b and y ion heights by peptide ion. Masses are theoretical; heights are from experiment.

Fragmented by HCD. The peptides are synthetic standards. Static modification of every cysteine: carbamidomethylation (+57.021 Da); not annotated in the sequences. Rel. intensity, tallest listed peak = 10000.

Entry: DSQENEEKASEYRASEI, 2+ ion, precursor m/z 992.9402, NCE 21
575.3148 685 y5
738.3781 2207 y6
763.3601 1721 y13++
783.8370 731 b13++
819.3555 1111 b14++
827.8814 753 y14++
832.2955 1046 b7
862.8715 1514 b15++
867.4207 1028 y7
891.9106 645 y15++
927.3928 5430 b16++
935.4267 10000 y16++
954.4527 1547 y8
1025.4899 2600 y9
1031.4276 843 b9
1153.5848 1293 y10
1247.5022 1096 b11
1282.6273 914 y11

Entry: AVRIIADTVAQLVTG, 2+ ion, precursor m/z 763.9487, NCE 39
171.1128 1376 b2
177.0870 2274 y2
327.2139 710 b3
420.7505 2764 b8++
440.2980 498 b4
470.2847 1399 b9++
553.3820 1188 b5
624.4191 578 b6
626.3746 735 b12++
739.4461 6250 b7
840.4938 10000 b8
939.5622 5190 b9
1010.5993 6152 b10
1138.6578 8105 b11
1251.7419 886 b12

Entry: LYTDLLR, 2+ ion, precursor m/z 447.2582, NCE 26
175.1190 843 y1
277.1547 2145 b2
288.2030 372 y2
378.2024 163 b3
401.2871 737 y3
516.3140 1224 y4
617.3617 10000 y5
780.4250 2913 y6

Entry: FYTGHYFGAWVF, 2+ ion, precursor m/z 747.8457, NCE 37
166.0863 8521 y1
265.1547 4553 y2
311.1390 1560 b2
412.1867 426 b3
606.2671 9341 b5
769.3304 6963 b6
916.3988 2783 b7
973.4203 5029 b8
1044.4574 10000 b9
1184.5524 267 y10
1230.5367 1403 b10

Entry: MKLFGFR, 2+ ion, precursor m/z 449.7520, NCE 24
175.1190 215 y1
260.1427 2294 b2
320.1843 34 y5++
322.1874 79 y2
373.2268 1383 b3
379.2088 1080 y3
384.2318 2362 y6++
520.2952 187 b4
526.2772 4023 y4
577.3167 27 b5
639.3613 10000 y5
724.3851 44 b6
767.4563 1190 y6

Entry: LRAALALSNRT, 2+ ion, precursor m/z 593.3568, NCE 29
120.0655 918 y1
270.1924 3538 b2
276.1666 446 y2
341.2296 682 b3
390.2096 475 y3
398.7556 219 b8++
412.2667 624 b4
477.2416 1442 y4
533.8276 10000 b10++
536.8147 1212 y10++
590.3256 2002 y5
596.3879 2306 b6
661.3628 3223 y6
709.4719 2810 b7
774.4468 1897 y7
796.5040 1005 b8
845.4839 1592 y8
910.5469 849 b9
916.5211 5410 y9

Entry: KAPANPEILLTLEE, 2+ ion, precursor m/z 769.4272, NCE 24
148.0604 1158 y1
200.1394 1010 b2
277.1030 7183 y2
368.2292 546 b4
390.1871 4368 y3
411.2294 655 b8++
467.7715 2488 b9++
482.2722 2363 b5
491.2348 4812 y4
524.3135 3494 b10++
574.8373 10000 b11++
604.3188 1874 y5
631.3793 2908 b12++
695.9006 8525 b13++
708.3675 818 b7
717.4029 2040 y6
821.4516 4534 b8
934.5356 4988 b9
1047.6198 8301 b10
1056.5823 1384 y9
1148.6674 5835 b11
1261.7515 4087 b12
1338.7151 282 y12
1390.7941 232 b13